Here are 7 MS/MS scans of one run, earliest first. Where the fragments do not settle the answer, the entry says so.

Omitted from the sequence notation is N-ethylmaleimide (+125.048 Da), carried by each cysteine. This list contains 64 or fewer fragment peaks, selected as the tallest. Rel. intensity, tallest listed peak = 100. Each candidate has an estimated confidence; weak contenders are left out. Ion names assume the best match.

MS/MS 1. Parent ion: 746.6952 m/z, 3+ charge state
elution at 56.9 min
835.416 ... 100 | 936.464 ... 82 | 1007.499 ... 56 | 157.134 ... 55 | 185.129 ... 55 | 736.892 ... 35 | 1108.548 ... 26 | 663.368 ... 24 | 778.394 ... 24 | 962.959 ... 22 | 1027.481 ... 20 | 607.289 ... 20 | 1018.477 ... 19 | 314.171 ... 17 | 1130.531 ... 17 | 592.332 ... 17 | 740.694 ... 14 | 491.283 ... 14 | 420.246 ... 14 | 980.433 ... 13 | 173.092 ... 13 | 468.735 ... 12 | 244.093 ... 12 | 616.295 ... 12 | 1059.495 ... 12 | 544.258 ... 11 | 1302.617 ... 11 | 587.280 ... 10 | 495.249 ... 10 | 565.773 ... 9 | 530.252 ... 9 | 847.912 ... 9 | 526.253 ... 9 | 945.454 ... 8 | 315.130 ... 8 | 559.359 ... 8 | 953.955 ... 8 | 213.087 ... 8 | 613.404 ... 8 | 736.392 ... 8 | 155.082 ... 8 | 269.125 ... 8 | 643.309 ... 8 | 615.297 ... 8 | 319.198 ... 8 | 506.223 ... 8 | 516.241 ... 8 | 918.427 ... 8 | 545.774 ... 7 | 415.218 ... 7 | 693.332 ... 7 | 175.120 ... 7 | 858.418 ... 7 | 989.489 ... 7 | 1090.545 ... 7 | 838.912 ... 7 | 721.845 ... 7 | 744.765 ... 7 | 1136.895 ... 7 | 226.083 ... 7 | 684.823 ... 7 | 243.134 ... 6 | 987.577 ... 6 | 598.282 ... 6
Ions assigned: int. AT-H2O at 155.082, a2+ at 157.134, int. AT at 173.092, b2+ at 185.129, int. LE at 243.134, int. GDA at 244.093, b3+ at 314.171, y3+ at 319.198, b4+ at 415.218, y4+ at 420.246, y10++ at 468.735, y5+ at 491.283, y11-H2O++ at 495.249, b5-H2O+ at 526.253, b10++ at 530.252, b5+ at 544.258, y12-H2O++ at 545.774, b11++ at 565.773, y6+ at 592.332, b12-H2O++ at 607.289, b6+ at 615.297, b12++ at 616.295, y7+ at 663.368, b14-H2O++ at 693.332, b15-H2O++ at 721.845, precursor-H2O+++ at 740.694, y8+ at 778.394, y9+ at 835.416, y18-H2O++ at 838.912, y18++ at 847.912, b8+ at 858.418, y10+ at 936.464, b9+ at 945.454, y20-H2O++ at 953.955, y20++ at 962.959, y11-H2O+ at 989.489, y11+ at 1007.499, y21-H2O++ at 1018.477, y21++ at 1027.481, b10+ at 1059.495, y12-H2O+ at 1090.545, y12+ at 1108.548, b11+ at 1130.531, b13+ at 1302.617
Proposed sequence: ALETEAKN(deam)SNATATGDATATATK (confidence 0.98)
Bonds covered: 18 of 22
Protein: Protein clueless (clu, A1ZAB5)

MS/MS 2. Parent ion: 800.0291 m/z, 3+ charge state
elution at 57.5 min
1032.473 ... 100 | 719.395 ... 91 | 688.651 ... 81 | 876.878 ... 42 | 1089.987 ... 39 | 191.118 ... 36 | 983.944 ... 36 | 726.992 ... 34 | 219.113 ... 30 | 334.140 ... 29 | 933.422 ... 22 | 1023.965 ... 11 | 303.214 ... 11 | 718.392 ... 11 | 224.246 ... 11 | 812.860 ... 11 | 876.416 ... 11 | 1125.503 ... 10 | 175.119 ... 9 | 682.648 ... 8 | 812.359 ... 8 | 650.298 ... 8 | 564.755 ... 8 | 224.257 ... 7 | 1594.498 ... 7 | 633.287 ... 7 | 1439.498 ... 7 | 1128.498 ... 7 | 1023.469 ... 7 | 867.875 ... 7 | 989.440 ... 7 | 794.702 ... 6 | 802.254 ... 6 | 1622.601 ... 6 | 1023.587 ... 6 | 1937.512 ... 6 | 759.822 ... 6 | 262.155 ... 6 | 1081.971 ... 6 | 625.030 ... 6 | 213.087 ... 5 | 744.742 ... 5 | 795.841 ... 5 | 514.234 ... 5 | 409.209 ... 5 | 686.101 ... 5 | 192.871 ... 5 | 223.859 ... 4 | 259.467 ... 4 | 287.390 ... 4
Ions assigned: y1+ at 175.119, a2+ at 191.118, int. DP at 213.087, b2+ at 219.113, y2+ at 303.214, b3+ at 334.140, b5-H2O+ at 514.234, y9++ at 564.755, y10++ at 633.287, y17+++ at 688.651, y18+++ at 726.992, b14-H2O++ at 795.841, y13++ at 812.359, y13++ iso1 at 812.860, y14-H2O++ at 867.875, y7+ at 876.416, y14++ at 876.878, y15++ at 933.422, y16++ at 983.944, y17-H2O++ at 1023.469, y17-NH3++ at 1023.965, y17++ at 1032.473, y18++ at 1089.987, y19++ at 1125.503, y9+ at 1128.498
Proposed sequence: FADPTIEETQHHDSQNDEKR isolated at M+1 (confidence 0.99)
Bonds covered: 12 of 19
Protein: Kazachoc, isoform G (kcc, A0A0B4LGD3)

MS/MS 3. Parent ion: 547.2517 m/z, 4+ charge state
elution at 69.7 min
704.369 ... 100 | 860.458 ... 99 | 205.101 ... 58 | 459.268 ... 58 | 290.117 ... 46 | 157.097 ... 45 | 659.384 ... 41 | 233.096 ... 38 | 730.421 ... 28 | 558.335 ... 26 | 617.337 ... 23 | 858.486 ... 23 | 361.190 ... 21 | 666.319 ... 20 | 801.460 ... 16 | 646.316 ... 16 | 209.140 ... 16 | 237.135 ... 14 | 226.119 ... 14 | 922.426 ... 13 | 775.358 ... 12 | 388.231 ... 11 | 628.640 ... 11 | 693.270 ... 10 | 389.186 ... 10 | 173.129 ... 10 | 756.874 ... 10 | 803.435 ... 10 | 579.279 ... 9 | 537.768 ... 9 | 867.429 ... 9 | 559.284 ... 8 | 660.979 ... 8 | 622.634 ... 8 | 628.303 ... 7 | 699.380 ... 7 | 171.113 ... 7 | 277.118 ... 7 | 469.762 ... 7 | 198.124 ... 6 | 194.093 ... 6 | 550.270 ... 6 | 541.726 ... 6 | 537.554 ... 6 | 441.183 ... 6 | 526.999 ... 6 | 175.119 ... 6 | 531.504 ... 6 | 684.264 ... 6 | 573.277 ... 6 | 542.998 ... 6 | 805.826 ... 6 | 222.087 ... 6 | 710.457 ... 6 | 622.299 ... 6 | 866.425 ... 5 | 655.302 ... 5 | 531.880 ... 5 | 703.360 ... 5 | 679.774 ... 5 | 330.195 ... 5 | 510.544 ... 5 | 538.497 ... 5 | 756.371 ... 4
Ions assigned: y1+ at 175.119, y6++ at 330.195, y3+ at 388.231, y4+ at 459.268, y9++ at 469.762, precursor-NH3++++ at 542.998, y15+++ at 550.270, y5+ at 558.335, y16+++ at 579.279, y17+++ at 628.303, y17+++ iso1 at 628.640, y6+ at 659.384, y18+++ at 666.319, b11-H2O++ at 684.264, b11++ at 693.270, y7+ at 730.421, y14++ at 756.371, y8+ at 801.460, b14-H2O++ at 805.826
Proposed sequence: (ac)-M(ox)NFSHGSHEYHAATVANVR (confidence 0.70)

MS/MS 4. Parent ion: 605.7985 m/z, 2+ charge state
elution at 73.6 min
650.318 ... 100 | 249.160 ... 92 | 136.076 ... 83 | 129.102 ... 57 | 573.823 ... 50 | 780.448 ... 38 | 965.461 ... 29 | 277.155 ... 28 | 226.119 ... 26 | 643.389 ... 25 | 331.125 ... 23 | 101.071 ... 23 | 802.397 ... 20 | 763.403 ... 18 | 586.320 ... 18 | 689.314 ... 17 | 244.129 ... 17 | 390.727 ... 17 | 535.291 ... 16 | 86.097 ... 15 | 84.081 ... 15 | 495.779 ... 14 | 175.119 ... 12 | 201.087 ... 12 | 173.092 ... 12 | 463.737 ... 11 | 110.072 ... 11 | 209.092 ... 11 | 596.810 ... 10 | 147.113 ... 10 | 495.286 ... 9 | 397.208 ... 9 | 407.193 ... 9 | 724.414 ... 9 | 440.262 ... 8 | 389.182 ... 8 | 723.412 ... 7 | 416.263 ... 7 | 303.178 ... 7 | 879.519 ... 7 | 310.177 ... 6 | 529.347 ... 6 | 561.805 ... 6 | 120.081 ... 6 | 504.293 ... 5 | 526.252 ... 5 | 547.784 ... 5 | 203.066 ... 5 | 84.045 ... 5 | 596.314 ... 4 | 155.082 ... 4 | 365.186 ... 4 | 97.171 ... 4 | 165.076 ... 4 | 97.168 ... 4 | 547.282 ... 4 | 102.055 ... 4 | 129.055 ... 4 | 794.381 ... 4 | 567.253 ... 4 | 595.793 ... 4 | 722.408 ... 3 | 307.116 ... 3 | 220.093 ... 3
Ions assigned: Imm-E-H2O at 84.045, Imm-K-NH3 at 84.081, Imm-L/I at 86.097, Imm-E at 102.055, y1-H2O+ at 129.102, Imm-Y at 136.076, y1+ at 147.113, b2-H2O+ at 226.119, b2+ at 244.129, y2+ at 310.177, b3-H2O+ at 389.182, y3+ at 397.208, b3+ at 407.193, y4+ at 526.252, y8++ at 547.282, y8++ iso1 at 547.784, precursor-H2O++ at 595.793, y5+ at 689.314, y6+ at 802.397, y7+ at 965.461
Proposed sequence: DKYIYESYK isolated at M+2 (confidence 0.99)
Bonds covered: 8 of 8

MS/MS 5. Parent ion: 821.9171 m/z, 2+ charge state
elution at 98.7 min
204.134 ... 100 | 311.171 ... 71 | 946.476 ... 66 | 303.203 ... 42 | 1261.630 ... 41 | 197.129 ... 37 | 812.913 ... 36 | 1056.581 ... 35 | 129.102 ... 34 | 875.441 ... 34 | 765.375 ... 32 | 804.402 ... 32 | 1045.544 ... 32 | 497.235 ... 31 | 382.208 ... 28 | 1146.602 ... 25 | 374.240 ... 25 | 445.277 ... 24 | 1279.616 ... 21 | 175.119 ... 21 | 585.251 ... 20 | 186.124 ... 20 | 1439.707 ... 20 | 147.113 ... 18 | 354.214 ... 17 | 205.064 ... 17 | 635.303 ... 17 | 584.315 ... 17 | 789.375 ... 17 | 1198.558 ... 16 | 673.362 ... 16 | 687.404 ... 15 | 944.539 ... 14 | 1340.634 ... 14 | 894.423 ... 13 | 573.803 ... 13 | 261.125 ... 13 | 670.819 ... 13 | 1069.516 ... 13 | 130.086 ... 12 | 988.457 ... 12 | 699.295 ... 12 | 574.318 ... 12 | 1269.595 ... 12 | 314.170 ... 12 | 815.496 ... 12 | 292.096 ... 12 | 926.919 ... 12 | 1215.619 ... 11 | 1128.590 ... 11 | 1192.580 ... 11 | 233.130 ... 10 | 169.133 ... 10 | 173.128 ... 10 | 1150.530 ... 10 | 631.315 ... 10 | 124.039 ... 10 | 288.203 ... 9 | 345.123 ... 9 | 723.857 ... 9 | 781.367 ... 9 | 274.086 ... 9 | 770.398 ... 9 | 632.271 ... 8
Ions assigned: y1-H2O+ at 129.102, y1-NH3+ at 130.086, y1+ at 147.113, a2+ at 169.133, y2-H2O+ at 186.124, b2+ at 197.129, y2+ at 204.134, y3+ at 303.203, b3+ at 311.171, int. LEA at 314.170, a4+ at 354.214, y4+ at 374.240, b4+ at 382.208, y5+ at 445.277, b5+ at 497.235, y11++ at 573.803, y6+ at 574.318, y12++ at 631.315, b12++ at 635.303, b13++ at 670.819, y7+ at 687.404, b7+ at 699.295, y14++ at 723.857, precursor-H2O++ at 812.913, y8+ at 815.496, y9+ at 944.539, b10+ at 1069.516, y11-H2O+ at 1128.590, y11+ at 1146.602, b11+ at 1198.558, y12+ at 1261.630, b12+ at 1269.595, b13+ at 1340.634, b14+ at 1439.707
Proposed sequence: (+26)-LGNADSDEKLEAAVGK (confidence 0.60)

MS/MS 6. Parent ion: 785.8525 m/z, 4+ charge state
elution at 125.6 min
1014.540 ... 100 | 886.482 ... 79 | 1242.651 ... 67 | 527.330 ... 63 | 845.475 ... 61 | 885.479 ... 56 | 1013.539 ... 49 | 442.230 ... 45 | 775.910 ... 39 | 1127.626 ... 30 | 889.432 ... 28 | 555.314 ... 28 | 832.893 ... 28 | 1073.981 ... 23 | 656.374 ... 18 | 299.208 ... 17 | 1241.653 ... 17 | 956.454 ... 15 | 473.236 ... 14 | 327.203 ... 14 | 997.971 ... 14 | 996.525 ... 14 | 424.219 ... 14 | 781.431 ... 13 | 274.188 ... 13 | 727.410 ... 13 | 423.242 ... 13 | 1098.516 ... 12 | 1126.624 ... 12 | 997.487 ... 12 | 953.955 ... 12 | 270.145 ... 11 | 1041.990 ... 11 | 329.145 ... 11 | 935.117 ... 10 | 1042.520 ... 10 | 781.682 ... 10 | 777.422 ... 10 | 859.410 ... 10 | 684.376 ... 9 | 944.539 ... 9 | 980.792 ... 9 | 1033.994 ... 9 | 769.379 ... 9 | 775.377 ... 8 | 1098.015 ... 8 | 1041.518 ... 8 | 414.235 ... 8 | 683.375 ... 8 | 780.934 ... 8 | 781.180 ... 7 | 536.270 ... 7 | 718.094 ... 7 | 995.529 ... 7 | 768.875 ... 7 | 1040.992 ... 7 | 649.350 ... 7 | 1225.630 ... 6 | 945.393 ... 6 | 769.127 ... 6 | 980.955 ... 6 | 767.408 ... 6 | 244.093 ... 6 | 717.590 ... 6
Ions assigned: y7-H2O++ at 414.235, y7++ at 423.242, y4+ at 536.270, y5+ at 649.350, y13++ at 775.377, y14++ at 832.893, y7+ at 845.475, y15++ at 889.432, y8+ at 944.539, b11+ at 945.393, y16++ at 953.955, y17++ at 997.487, y18++ at 1040.992, y19++ at 1098.015, y19++ iso1 at 1098.516
Proposed sequence: AAASGGDNTAENSSELDDNNDFVPVLSHHR isolated at M+1 (confidence 0.60) or AAASGGDNTAEN(deam)SSELDDNNDFVPVLSHHR (confidence 0.20) or AAASGGDN(deam)TAENSSELDDNNDFVPVLSHHR (confidence 0.05)
The extra dalton could be deamidation or an isotope peak.
Protein: La-related protein 1 (larp, Q9VAW5)

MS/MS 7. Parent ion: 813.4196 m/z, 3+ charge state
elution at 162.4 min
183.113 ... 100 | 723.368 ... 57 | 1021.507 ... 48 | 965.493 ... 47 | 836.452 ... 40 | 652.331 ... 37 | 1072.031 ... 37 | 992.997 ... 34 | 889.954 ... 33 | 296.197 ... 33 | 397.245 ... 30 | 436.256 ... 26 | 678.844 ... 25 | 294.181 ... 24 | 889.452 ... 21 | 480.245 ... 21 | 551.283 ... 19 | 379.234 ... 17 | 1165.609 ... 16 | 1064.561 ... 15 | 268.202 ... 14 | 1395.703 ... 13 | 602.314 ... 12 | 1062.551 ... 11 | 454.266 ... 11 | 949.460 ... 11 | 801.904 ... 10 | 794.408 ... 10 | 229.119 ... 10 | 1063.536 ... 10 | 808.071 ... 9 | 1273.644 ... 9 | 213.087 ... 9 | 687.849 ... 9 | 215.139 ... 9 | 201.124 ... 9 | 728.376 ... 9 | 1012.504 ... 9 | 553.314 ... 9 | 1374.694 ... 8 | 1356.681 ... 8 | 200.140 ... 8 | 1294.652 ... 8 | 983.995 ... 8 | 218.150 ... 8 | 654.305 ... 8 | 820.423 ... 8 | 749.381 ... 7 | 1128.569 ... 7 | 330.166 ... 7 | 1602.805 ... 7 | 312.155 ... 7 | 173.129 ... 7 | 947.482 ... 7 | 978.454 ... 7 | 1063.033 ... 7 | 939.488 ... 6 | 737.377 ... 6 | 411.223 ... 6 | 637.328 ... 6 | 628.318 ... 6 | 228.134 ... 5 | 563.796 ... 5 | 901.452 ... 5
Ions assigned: int. TV-CO at 173.129, b2+ at 183.113, int. TV at 201.124, int. IT at 215.139, int. VE at 229.119, a3+ at 268.202, y2+ at 294.181, b3+ at 296.197, int. ETV-H2O at 312.155, int. ETV at 330.166, b4-H2O+ at 379.234, b4+ at 397.245, b5-H2O+ at 436.256, b5+ at 454.266, y4+ at 480.245, y5+ at 551.283, b11-H2O++ at 563.796, b12-H2O++ at 628.318, b12++ at 637.328, y6+ at 652.331, b13-H2O++ at 678.844, b13++ at 687.849, y7+ at 723.368, b14-H2O++ at 728.376, b14++ at 737.377, b15++ at 801.904, y8+ at 836.452, y9-H2O+ at 947.482, y9+ at 965.493, y18-H2O++ at 983.995, y18++ at 992.997, y19-H2O++ at 1012.504, y19++ at 1021.507, y20-H2O++ at 1063.033, y20-H2O++ iso1 at 1063.536, y10+ at 1064.561, y20++ at 1072.031, y21++ at 1128.569, y11+ at 1165.609, b12+ at 1273.644, y12+ at 1294.652, b13-H2O+ at 1356.681, b13+ at 1374.694, y13+ at 1395.703, b15+ at 1602.805
Proposed sequence: (+26)-VGITGPSYNKTETVELATAGEFK (confidence 0.65)

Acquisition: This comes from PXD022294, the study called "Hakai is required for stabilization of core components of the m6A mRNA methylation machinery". The sample analysed here came from Drosophila melanogaster. Recorded for this sample: strain: S2R+; material: cells; genotype: control knockdown (lacZ dsRNA). enzyme=trypsin. The fragmentation method was HCD, and the measurements were made on Q Exactive Plus.